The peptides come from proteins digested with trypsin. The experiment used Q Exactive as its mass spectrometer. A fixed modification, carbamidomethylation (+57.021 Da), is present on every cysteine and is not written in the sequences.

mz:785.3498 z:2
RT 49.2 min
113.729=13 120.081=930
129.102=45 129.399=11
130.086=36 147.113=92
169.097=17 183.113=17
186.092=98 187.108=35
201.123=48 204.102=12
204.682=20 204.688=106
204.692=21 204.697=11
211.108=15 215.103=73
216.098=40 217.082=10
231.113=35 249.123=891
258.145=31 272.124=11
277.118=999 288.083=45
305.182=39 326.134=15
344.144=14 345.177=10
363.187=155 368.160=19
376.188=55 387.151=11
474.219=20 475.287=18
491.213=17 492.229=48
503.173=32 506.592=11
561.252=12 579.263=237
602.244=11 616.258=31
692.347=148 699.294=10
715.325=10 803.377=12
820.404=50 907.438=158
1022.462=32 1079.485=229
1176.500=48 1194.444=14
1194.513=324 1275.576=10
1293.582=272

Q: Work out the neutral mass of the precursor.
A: Evaluating 2 × (m/z − 1.00728) gives 1568.685 Da.

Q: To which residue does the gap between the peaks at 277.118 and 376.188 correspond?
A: The peaks are 99.070 apart, matching valine (V) with residue mass 99.068.

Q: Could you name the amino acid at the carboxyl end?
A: Lysine, symbol K.

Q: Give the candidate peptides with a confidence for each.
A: {"FEVDGDSQLSESEK": 0.99}

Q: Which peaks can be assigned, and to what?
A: 120.081 imm F, 129.102 y1-H2O, 130.086 y1-NH3, 147.113 y1, 183.113 int LS-H2O, 187.108 int VD-CO, 201.123 int LS, 215.103 int VD, 216.098 int SQ, 217.082 int SE, 249.123 a2, 258.145 y2-H2O, 272.124 int VDG, 277.118 b2, 288.083 int DGD, 326.134 int EVD-H2O, 344.144 int EVD, 345.177 y3-H2O, 363.187 y3, 376.188 b3, 387.151 int VDGD, 474.219 y4-H2O, 491.213 b4, 492.229 y4, 561.252 y5-H2O, 579.263 y5, 692.347 y6, 803.377 y7-NH3, 820.404 y7, 907.438 y8, 1022.462 y9, 1079.485 y10, 1176.500 y11-H2O, 1194.513 y11, 1275.576 y12-H2O, 1293.582 y12

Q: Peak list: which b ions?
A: b2, b3 and b4.

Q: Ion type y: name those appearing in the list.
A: y1, y3, y4, y5, y6, y7, y8, y9, y10, y11 and y12.